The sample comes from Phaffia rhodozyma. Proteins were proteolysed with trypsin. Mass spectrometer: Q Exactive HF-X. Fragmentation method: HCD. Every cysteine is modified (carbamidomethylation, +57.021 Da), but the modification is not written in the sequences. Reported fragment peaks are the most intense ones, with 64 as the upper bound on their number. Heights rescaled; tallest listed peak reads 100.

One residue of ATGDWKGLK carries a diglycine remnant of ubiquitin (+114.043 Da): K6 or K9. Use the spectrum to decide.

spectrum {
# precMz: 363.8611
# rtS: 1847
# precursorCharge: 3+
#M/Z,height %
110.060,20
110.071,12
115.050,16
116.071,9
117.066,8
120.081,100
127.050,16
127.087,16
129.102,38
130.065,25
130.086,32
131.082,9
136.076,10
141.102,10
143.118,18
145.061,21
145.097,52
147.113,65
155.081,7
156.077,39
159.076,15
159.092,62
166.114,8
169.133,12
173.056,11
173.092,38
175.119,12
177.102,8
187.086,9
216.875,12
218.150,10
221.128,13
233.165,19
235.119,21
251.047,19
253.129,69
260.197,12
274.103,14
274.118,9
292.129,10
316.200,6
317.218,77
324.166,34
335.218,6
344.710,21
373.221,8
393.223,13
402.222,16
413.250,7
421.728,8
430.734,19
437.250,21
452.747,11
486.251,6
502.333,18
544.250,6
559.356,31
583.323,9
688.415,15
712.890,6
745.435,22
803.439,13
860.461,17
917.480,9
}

ion(s): y1+ at 147.113, y2+ at 260.197 and y3+ at 317.218 | fits: K6 | does not fit: K9. The modified site is K6, giving ATGDWK[GG]GLK.

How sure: high, 99%
Fragment annotation: y1-H2O+ 129.102; y1-NH3+ 130.086; a2+ 145.097; y1+ 147.113; b2-H2O+ 155.081; Imm-W 159.092; b2+ 173.092; y2+ 260.197; TGD internal 274.103; y3+ 317.218; y5++ 373.221; K[GG]GL internal 413.250; y6-H2O++ 421.728; y6++ 430.734; DWK[GG] internal 544.250; y4+ 559.356; y5+ 745.435; y6+ 860.461; y7+ 917.480